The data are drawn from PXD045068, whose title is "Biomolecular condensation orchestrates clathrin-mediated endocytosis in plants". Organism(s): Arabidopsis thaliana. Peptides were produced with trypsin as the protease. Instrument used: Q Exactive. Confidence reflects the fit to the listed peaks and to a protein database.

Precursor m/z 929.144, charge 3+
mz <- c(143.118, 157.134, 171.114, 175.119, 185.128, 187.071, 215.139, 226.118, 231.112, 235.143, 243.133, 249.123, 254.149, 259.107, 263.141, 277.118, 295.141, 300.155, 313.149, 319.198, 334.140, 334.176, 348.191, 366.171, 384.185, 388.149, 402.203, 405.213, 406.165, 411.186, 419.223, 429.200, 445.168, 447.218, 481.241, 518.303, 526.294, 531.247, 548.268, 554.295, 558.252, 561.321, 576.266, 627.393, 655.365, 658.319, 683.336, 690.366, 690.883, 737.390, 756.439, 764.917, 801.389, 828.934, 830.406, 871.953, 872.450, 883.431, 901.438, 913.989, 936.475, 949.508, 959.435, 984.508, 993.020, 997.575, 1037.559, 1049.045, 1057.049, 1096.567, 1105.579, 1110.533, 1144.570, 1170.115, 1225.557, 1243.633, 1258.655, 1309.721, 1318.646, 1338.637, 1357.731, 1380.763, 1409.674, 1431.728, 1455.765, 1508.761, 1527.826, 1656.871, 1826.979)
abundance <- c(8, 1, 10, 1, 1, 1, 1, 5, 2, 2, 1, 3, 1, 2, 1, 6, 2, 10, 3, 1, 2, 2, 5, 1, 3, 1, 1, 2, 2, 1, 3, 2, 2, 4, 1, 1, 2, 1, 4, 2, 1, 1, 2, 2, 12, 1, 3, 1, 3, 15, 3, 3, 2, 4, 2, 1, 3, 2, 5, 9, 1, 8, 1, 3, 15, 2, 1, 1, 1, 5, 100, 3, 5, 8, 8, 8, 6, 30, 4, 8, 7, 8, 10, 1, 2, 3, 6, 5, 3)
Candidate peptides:
- GLEFEPQSAGLEFAPQSAGIELNRPK - 99%
Mods: none | Chemical formula: C124H193N33O40 | Calculated monoisotopic mass: 2784.4083 Da | Bonds covered: 15 of 25 | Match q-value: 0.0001
Assigned peaks: 1105.58 is y21++, 1309.72 is y12, 993.02 is y19++, 655.37 is y12++, 300.16 is b3, 171.11 is b2, 913.99 is y17++, 1380.76 is y13, 1243.63 is y23++, 949.51 is y18++, 1170.12 is y22++, 143.12 is a2, 1527.83 is y14, 277.12 is int. EF, 1656.87 is y15, 1096.57 is y21-H2O++, 226.12 is int. PQ, 548.27 is a5, 828.93 is y15++, 447.22 is b4, 756.44 is y6, 313.15 is int. PQS, 984.51 is y19-NH3++, 249.12 is int. EF-CO, 384.19 is int. PQSA, 1826.98 is y17, 690.88 is y13++, 576.27 is b5, 997.58 is y9, 259.11 is int. EF-H2O, 627.39 is y5, 554.30 is int. PQSAGL, 295.14 is int. PQS-H2O, 801.39 is b7, 959.44 is b9, 1057.05 is y20++, 243.13 is int. LE, 558.25 is b5-H2O, 215.14 is int. LE-CO